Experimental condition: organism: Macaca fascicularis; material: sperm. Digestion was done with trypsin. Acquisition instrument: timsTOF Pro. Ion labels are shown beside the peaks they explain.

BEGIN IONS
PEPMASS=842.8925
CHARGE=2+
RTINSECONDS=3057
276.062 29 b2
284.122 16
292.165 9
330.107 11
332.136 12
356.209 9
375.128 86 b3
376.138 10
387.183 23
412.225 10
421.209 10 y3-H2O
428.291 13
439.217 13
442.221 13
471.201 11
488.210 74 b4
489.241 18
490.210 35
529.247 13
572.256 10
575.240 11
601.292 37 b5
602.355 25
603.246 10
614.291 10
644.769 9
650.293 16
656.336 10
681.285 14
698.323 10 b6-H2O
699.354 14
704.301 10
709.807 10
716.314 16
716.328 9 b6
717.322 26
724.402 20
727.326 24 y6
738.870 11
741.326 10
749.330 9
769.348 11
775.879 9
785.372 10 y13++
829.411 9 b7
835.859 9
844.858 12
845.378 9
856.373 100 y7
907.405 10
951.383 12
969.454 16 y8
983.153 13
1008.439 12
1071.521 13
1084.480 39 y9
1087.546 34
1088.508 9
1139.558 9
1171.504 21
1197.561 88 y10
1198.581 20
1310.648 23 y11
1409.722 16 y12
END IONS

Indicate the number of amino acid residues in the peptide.
Peptide length = 14 residues.

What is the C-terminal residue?
Arginine, R.

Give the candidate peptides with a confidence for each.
{"DC(+57.02)VILDIENSSTYR": 0.99}

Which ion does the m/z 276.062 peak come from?
That's b2 at m/z 276.062, in other words the first 2 residues (DC), charge 1+.

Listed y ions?
y6, y7, y8, y9, y10, y11, y12 and y13.

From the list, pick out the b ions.
b2, b3, b4, b5, b6 and b7.

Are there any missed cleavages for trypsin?
Zero.